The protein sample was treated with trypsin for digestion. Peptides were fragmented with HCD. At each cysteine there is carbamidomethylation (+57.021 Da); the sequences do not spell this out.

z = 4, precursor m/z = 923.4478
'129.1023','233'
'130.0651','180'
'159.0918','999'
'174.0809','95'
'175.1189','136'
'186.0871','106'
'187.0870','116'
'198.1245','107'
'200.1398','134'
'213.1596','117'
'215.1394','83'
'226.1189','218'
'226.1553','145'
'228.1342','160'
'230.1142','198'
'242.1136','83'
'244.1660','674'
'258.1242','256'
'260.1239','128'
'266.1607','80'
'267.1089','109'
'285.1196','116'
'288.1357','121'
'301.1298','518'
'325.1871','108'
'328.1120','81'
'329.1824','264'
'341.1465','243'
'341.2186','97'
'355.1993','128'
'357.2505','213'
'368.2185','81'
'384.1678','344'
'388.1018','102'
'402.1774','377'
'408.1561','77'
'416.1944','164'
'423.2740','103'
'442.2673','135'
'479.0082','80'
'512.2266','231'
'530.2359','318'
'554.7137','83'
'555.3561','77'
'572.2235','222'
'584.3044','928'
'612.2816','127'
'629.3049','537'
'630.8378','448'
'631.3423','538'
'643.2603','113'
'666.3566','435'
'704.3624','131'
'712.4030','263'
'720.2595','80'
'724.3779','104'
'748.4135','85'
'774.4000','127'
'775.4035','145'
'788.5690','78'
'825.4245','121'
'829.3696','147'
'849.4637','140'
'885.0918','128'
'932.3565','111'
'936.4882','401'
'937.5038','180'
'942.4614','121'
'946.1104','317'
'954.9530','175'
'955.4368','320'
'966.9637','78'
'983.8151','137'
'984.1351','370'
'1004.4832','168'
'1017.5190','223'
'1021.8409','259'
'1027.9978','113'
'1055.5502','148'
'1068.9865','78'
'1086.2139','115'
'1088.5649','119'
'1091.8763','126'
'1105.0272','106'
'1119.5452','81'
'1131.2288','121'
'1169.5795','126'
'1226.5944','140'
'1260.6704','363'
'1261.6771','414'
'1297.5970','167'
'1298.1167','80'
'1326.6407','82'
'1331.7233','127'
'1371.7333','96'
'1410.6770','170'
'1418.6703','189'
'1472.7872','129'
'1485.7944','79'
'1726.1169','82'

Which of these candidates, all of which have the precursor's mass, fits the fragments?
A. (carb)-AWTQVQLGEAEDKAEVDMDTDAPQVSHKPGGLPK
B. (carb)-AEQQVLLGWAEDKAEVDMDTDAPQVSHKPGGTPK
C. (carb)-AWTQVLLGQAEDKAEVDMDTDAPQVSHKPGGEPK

Answer: C
Ion types: b and y; matched: 6 for A, 1 for B and 20 for C.

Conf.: firm, 99%
Peak identities: 129.1023 y1-H2O, 159.0918 immonium W, 186.0871 int. GQ, 198.1245 int. PQ-CO, 200.1398 int. KA, 213.1596 int. VL, 226.1189 int. PQ, 226.1553 y2-H2O, 228.1342 int. QV, 230.1142 int. TQ, 244.1660 y2, 266.1607 int. HK, 288.1357 int. WT, 301.1298 b2, 325.1871 int. PQV, 329.1824 int. TQV, 341.1465 int. PGGE, 341.2186 int. QVL, 355.1993 y3-H2O, 384.1678 b3-H2O, 402.1774 b3, 416.1944 int. WTQ, 442.2673 int. TQVL, 512.2266 b4-H2O, 530.2359 b4, 584.3044 y6, 612.2816 b5-NH3, 629.3049 b5, 630.8378 y12^2, 631.3423 y12^2 isotope, 666.3566 y13^2, 712.4030 y7, 724.3779 b6-H2O, 774.4000 y15^2, 849.4637 y8, 936.4882 y9, 946.1104 y27^3, 954.9530 y18^2, 983.8151 y28^3, 1004.4832 y19^2, 1068.9865 y20^2, 1260.6704 y12, 1261.6771 y12 isotope, 1331.7233 y13, 1418.6703 y27^2